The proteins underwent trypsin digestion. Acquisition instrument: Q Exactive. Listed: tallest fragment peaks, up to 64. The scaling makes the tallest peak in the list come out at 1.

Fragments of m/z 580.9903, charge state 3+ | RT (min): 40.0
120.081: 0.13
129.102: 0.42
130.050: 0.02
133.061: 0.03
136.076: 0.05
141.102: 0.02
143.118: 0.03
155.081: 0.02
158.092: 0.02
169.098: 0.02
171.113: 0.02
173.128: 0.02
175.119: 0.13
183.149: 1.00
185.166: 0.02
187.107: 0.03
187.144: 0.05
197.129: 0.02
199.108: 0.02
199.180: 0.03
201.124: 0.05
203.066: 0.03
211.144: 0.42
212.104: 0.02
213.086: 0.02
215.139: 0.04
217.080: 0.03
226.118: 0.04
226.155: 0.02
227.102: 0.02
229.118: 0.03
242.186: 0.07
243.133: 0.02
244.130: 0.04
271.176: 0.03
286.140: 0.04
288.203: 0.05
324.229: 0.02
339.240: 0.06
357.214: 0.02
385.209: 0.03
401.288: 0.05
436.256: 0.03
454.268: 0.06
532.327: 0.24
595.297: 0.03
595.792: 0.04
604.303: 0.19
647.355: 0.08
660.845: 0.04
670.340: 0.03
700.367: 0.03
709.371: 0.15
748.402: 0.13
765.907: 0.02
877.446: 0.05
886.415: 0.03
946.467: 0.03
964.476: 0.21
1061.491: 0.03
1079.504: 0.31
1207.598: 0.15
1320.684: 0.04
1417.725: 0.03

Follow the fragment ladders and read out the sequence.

The precursor sits at m/z 580.9903 with charge 3+, so the neutral mass is 1739.949 Da.

y ions, from the C-terminus, starting at water plus a proton (19.018):
y1 175.119: +156.101 = R
y2 288.203: +113.084 = L/I
y3 401.288: +113.085 = L/I
y4 532.327: +131.039 = M
y5 647.355: +115.028 = D
y6 748.402: +101.047 = T
y7 877.446: +129.044 = E
y8 964.476: +87.030 = S
y9 1079.504: +115.028 = D
y10 1207.598: +128.094 = K
y11 1320.684: +113.086 = L/I
y12 1417.725: +97.041 = P
Difference between MH+ and the last y ion: 323.23 = a gap that this step does not resolve

Here is the b series, read from the N-terminus and starting from a proton (1.007):
b2 211.144: +210.137 = a gap that fits L/I + P (order open)
b3 324.229: +113.085 = L/I

Partial sequence: [gap 210.137]LPLKDSETDMLLR. Read L as L or I.

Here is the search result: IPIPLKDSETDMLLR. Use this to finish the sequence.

The gap of 210.137 is IP, calculated 210.137.
Calculated mass 1739.949 Da; observed 1739.949 Da.

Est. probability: 99%
Annotated peaks:
183.15  a2
211.14  b2
1079.50  y9
532.33  y4
964.48  y8
604.30  y10²⁺
709.37  y12²⁺
1207.60  y10
748.40  y6
175.12  y1
647.36  y5
242.19  int LK
454.27  int PLKD
339.24  int PLK
877.45  y7
401.29  y3
288.20  y2
660.85  y11²⁺
1320.68  y11
244.13  int KD
595.79  y10-NH3²⁺
700.37  y12-H2O²⁺
271.18  y2-NH3
1061.49  y9-H2O
670.34  int PLKDSE
203.07  int DS
595.30  y10-H2O²⁺
1417.73  y12
217.08  int SE
946.47  y8-H2O
158.09  y1-NH3
324.23  b3
357.21  int LKD
765.91  y13²⁺